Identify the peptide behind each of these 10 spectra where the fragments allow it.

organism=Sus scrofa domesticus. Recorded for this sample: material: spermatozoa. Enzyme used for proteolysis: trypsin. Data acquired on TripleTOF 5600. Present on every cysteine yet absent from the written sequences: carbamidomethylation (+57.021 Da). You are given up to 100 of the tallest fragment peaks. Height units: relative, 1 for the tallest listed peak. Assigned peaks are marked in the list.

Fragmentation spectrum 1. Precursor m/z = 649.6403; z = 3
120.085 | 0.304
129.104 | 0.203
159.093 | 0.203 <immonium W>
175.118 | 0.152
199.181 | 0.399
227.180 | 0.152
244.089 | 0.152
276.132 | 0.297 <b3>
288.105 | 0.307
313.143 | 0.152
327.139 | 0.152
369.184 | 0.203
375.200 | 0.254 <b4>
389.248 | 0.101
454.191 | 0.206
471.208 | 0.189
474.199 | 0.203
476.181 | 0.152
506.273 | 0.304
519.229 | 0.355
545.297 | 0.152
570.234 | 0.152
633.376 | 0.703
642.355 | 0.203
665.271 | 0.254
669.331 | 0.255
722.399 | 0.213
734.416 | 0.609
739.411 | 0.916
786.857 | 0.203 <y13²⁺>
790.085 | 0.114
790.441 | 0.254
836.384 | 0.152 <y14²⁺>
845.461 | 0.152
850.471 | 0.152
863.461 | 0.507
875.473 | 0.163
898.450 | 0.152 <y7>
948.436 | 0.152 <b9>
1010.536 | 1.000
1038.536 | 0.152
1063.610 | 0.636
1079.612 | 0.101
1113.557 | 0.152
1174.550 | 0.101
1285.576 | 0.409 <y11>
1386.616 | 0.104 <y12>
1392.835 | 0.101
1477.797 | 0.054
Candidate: FGAVWTGDNTAEWDHLK
Est. probability: 0.90
Explained intensity: 15% | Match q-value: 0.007 | Measured neutral mass: 1945.899 Da | Order not fixed by the main ion series: F1-A3, G7-N9, A11-K17

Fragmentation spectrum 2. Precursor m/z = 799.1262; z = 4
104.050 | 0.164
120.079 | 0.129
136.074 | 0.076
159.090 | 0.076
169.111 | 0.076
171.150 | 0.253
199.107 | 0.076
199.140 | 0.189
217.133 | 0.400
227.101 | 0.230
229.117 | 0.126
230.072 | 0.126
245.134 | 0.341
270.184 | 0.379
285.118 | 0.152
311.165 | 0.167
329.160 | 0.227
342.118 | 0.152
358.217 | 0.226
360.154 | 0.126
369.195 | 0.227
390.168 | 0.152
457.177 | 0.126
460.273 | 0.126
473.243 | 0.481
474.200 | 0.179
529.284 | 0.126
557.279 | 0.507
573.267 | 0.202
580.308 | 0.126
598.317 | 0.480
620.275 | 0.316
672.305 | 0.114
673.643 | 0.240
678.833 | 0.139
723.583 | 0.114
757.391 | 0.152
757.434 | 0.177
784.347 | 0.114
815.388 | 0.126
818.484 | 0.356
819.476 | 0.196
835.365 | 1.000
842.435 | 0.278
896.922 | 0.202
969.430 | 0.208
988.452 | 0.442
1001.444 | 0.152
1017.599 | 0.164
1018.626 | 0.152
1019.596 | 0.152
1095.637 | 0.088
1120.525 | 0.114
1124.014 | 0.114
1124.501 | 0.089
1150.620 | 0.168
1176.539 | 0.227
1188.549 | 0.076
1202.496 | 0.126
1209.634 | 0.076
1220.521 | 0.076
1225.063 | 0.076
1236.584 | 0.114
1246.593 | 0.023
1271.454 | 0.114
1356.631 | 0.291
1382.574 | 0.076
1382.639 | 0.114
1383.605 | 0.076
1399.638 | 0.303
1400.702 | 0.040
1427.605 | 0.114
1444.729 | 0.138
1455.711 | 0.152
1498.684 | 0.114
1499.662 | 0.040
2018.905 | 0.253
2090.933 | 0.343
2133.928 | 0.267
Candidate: no peptide assigned
Measured neutral mass: 3192.476 Da

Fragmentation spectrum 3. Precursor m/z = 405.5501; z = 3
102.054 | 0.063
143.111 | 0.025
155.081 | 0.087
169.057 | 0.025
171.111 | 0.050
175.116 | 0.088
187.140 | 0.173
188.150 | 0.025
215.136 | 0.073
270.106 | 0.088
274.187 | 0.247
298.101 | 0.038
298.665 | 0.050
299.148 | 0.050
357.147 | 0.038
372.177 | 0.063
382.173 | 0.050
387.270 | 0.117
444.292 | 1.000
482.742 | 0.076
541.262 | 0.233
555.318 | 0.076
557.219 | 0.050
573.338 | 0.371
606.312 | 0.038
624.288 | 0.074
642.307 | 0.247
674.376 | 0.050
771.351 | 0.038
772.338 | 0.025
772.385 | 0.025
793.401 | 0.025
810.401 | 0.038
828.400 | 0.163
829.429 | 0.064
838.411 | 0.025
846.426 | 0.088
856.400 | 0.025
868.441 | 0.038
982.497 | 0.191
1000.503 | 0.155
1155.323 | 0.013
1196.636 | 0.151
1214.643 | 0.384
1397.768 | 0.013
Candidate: unknown
Measured neutral mass: 1213.628 Da

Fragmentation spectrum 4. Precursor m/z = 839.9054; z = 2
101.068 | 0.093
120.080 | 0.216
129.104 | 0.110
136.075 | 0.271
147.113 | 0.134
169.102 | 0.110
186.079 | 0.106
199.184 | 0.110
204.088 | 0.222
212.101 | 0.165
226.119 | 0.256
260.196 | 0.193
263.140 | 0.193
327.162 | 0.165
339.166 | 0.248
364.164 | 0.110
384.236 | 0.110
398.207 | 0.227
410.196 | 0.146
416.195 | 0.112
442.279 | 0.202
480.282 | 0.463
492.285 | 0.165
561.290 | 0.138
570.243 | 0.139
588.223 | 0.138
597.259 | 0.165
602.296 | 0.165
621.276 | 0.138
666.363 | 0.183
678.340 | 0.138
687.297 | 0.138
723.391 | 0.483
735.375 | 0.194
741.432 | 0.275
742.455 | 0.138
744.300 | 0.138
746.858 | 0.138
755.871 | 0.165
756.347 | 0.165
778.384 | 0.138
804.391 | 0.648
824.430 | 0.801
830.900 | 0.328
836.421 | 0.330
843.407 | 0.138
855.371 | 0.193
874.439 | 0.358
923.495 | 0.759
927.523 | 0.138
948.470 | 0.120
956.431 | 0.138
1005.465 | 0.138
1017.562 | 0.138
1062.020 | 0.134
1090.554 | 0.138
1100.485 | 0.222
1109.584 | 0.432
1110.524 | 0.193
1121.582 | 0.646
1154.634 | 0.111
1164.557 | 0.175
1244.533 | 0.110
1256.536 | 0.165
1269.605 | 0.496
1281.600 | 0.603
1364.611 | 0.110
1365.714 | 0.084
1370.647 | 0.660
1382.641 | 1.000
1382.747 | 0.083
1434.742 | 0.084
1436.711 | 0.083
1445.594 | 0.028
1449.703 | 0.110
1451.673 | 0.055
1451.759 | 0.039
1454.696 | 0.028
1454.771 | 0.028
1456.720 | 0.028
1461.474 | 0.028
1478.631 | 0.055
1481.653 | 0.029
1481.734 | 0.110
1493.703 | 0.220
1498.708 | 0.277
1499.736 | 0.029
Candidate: no reliable match
Measured neutral mass: 1677.796 Da

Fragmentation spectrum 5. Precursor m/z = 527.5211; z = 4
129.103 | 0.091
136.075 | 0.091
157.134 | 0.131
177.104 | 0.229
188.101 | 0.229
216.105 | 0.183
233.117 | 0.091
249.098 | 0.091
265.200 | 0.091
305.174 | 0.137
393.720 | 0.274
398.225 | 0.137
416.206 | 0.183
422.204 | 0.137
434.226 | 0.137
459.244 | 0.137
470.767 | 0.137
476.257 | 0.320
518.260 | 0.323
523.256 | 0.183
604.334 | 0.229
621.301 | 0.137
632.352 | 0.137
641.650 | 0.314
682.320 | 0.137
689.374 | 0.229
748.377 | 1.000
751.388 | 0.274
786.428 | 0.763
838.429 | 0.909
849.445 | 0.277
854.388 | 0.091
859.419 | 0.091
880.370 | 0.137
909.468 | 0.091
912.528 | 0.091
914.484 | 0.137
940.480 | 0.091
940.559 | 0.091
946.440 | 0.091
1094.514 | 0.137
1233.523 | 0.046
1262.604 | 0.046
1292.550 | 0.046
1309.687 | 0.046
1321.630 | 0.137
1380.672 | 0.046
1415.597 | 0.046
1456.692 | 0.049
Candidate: unassigned
Measured neutral mass: 2106.055 Da

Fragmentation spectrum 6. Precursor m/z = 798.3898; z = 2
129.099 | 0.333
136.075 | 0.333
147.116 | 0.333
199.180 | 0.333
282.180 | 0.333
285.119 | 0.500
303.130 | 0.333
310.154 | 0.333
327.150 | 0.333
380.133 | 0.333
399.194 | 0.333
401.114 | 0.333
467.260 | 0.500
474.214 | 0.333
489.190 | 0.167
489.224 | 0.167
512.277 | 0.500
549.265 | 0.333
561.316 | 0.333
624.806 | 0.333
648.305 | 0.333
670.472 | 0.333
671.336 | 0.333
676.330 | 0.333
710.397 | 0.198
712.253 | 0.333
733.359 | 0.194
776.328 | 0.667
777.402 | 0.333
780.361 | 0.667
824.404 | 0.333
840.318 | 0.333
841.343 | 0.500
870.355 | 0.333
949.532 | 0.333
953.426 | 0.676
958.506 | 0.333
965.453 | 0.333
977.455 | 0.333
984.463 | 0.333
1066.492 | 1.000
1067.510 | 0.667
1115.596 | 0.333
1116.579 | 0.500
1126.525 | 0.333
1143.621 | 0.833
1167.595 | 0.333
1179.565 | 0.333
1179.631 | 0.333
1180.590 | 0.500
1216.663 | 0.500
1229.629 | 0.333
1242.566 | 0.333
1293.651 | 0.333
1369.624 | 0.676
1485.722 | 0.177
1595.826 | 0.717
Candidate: no peptide assigned
Measured neutral mass: 1594.765 Da

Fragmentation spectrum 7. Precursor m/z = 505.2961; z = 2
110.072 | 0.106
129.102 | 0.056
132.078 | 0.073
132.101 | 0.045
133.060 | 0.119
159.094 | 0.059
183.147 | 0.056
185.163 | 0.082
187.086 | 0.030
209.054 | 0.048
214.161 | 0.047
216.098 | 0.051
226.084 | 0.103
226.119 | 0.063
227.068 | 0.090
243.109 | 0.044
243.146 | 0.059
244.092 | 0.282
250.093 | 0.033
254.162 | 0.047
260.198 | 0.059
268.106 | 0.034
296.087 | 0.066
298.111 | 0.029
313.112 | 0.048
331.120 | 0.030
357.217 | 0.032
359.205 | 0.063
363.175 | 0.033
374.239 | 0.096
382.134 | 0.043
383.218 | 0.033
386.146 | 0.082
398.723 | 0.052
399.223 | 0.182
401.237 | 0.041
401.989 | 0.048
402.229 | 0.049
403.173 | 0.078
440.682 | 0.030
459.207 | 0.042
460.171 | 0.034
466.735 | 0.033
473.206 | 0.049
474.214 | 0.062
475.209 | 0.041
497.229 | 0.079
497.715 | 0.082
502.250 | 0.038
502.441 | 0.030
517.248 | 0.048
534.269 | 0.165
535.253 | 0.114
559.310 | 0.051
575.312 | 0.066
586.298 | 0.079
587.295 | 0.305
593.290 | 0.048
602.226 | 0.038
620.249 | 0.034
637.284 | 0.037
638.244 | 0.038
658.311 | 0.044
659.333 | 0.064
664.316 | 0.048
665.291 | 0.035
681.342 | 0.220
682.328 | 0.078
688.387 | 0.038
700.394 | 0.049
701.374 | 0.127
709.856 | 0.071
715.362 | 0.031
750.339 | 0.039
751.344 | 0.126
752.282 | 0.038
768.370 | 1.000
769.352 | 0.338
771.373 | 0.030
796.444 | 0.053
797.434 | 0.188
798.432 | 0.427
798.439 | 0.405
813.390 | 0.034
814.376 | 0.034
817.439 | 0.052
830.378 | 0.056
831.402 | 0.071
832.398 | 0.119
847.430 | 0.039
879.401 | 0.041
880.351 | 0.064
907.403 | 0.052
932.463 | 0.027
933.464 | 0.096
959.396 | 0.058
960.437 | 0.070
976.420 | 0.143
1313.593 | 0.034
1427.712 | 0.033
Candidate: unknown
Measured neutral mass: 1008.578 Da

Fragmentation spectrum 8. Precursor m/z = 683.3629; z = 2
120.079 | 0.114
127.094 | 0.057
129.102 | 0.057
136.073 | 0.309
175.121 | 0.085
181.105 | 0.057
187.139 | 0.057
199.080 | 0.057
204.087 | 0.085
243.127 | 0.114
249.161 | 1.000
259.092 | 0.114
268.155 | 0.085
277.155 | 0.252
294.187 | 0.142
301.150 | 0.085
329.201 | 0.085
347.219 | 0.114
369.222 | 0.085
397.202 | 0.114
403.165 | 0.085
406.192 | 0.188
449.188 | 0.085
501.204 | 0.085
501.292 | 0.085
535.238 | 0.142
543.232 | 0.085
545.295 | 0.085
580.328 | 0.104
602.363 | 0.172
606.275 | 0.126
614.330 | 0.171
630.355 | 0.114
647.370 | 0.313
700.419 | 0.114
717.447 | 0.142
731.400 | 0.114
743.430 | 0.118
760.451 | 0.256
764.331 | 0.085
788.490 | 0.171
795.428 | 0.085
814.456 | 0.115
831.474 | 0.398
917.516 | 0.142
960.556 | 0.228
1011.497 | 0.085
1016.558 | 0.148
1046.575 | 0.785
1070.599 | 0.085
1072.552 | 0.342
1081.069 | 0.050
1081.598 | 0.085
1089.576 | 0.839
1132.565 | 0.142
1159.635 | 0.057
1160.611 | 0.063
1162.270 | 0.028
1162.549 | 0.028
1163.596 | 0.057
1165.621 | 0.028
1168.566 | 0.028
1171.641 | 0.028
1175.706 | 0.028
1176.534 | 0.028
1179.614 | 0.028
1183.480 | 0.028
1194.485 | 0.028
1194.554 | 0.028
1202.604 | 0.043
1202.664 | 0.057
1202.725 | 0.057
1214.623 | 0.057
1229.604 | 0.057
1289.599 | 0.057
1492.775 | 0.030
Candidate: no peptide assigned
Measured neutral mass: 1364.711 Da

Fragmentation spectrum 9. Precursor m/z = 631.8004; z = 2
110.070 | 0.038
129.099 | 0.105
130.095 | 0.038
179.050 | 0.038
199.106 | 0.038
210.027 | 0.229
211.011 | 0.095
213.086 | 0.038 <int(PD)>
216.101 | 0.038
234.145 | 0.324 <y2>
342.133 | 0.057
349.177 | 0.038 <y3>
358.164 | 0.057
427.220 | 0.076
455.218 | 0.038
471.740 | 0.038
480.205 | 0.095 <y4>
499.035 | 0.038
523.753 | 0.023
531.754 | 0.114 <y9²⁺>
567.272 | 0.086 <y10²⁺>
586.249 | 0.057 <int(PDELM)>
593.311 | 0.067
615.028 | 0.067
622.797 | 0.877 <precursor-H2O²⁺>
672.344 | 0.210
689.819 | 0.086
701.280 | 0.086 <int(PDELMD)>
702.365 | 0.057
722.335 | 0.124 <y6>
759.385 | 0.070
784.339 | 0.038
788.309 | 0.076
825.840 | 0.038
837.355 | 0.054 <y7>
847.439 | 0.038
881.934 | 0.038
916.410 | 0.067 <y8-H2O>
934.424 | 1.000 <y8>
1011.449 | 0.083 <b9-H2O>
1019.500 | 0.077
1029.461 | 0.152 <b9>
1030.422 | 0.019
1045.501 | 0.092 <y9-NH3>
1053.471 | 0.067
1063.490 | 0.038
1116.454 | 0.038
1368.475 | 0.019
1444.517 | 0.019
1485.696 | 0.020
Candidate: EAKPDELMDSK
Est. probability: 0.98
Explained intensity: 62% | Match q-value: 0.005 | Measured neutral mass: 1261.586 Da | Order not fixed by the main ion series: E6-L7, S10-K11

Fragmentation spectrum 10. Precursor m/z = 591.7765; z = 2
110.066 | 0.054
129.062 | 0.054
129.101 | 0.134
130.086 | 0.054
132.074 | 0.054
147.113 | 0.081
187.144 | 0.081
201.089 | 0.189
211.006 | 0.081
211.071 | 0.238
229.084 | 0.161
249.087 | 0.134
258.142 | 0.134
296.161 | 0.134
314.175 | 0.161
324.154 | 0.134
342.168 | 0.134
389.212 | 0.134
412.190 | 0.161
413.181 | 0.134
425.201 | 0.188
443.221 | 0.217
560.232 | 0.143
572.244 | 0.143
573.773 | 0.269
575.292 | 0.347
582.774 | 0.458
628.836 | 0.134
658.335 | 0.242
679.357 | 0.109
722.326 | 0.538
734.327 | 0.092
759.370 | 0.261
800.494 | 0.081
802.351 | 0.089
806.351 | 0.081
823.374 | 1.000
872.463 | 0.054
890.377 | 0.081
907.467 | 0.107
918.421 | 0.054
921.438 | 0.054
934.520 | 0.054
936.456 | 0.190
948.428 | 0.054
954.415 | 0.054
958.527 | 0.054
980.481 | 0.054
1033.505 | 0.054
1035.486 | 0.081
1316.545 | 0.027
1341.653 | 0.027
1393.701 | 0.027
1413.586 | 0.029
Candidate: none found
Measured neutral mass: 1181.538 Da